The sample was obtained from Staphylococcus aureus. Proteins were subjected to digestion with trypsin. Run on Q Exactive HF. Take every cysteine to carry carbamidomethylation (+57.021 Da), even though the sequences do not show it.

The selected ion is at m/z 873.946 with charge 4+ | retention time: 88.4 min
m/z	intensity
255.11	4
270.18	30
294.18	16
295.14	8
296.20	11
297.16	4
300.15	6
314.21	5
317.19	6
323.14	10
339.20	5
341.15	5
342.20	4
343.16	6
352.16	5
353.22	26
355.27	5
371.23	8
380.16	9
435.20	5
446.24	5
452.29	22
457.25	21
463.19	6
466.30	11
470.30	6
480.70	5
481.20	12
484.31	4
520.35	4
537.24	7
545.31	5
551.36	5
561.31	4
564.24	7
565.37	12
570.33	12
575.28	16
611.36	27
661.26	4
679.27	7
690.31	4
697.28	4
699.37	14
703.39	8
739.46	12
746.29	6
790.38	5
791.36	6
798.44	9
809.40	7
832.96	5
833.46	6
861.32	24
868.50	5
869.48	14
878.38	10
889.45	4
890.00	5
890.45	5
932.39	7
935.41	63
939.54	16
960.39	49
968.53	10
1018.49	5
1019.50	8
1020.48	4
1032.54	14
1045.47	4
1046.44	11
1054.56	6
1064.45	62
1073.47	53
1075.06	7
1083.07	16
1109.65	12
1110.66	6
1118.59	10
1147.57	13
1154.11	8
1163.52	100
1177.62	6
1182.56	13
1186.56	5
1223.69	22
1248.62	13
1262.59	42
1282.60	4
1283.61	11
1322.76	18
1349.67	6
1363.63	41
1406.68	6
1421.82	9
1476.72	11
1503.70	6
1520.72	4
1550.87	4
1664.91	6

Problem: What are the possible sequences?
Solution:
1. AMHENYDVLIAAGGDGTLNEVVNGIAEKPNRPK, confident, 99%

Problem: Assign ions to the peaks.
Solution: y5 611.36, y6 739.46, y7 868.50, y8 939.54, y10 1109.65, y11 1223.69, y12 1322.76, y13 1421.82, y14 1550.87, y15 1664.91, y15++ 832.96, y18++ 968.53, y20++ 1054.56, y21++ 1083.07, y22++ 1118.59, y23++ 1154.11, b6 746.29, b7 861.32, b8 960.39, b8++ 480.70, b9 1073.47, b9++ 537.24, b10 1186.56, a8 932.39, int NEV 343.16, y15++ iso1 833.46
Probably mixed in: EPGGGTTDYAVEIYFK (2+), giving y2 294.18, b4 341.15, y3 457.25, y4 570.33, y5 699.37, y6 798.44, y7 869.48, y8 1032.54, y9 1147.57, y10 1248.62, y11 1349.67, y12 1406.68, y14 1520.72